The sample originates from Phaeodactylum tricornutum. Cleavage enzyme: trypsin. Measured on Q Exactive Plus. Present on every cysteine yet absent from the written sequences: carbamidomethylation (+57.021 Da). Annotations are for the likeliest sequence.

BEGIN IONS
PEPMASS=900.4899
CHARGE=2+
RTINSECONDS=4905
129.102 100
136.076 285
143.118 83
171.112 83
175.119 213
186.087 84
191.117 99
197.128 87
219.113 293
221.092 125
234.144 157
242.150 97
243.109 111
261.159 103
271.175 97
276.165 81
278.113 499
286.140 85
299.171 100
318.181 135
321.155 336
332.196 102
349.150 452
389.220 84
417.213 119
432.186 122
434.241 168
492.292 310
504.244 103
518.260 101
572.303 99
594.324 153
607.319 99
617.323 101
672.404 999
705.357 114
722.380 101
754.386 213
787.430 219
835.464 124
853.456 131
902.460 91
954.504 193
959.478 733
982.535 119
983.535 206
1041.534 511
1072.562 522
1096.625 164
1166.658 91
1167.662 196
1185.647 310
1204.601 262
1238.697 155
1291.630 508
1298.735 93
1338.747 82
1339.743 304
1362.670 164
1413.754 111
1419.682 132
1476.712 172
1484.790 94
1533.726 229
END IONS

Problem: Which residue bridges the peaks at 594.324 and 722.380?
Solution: The two peaks differ by 128.056; this matches glutamine (Q), residue mass 128.059.

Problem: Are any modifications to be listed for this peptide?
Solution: No, none to report.

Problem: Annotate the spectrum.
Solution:
- 278.113: b3
- 349.150: b4
- 321.155: a4
- 136.076: imm. Y
- 234.144: y2
- 594.324: y5
- 221.092: b2
- 835.464: y7
- 982.535: y8
- 705.357: b8
- 722.380: y6
- 129.102: y1-H2O
- 1166.658: y10
- 1338.747: y12

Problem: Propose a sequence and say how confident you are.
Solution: {"YGGAITAALFLQNFVSK": "99%"}

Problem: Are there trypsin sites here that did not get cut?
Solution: Missed cleavages: none.

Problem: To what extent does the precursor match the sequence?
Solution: The deviation from the calculated m/z of 900.4882 is +1.9 ppm.